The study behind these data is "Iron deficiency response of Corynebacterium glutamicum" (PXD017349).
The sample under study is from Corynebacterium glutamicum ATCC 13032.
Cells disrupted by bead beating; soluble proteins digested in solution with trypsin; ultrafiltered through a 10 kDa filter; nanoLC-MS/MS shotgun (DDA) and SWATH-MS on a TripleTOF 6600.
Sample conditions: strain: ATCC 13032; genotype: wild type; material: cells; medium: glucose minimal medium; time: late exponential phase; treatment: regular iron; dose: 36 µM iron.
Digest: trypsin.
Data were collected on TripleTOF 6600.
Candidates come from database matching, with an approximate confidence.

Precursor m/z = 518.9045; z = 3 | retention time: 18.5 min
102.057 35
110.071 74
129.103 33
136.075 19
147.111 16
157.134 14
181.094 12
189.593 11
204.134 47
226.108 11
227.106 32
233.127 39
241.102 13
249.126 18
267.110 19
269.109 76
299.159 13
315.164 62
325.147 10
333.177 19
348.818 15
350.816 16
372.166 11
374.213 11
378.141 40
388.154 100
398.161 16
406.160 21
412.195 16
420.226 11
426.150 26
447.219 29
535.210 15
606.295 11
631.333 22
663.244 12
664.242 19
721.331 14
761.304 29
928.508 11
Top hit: HMHEEPYLANEGK
ID confidence: secure
Elemental formula: C67H99N19O22S
Calculated monoisotopic mass: 1553.6933 Da
Precursor mass error: -1.0 ppm
Matched intensity: 59%
Cleavages seen: 10 of 12
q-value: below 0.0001
Protein's organism: Corynebacterium glutamicum
Fragment ions:
102.057 35 none
110.071 74 immonium H
129.103 33 y1-H2O
136.075 19 immonium Y
147.111 16 y1
157.134 14 none
181.094 12 none
189.593 11 none
204.134 47 y2
226.108 11 none
227.106 32 none
233.127 39 none
241.102 13 none
249.126 18 none
267.110 19 internal-HE
269.109 76 b2
299.159 13 none
315.164 62 y3-H2O
325.147 10 none
333.177 19 y3
348.818 15 none
350.816 16 none
372.166 11 none
374.213 11 none
378.141 40 none
388.154 100 b3-H2O
398.161 16 none
406.160 21 b3
412.195 16 none
420.226 11 none
426.150 26 none
447.219 29 y4
535.210 15 b4
606.295 11 none
631.333 22 y6
663.244 12 none
664.242 19 b5
721.331 14 none
761.304 29 b6
928.508 11 none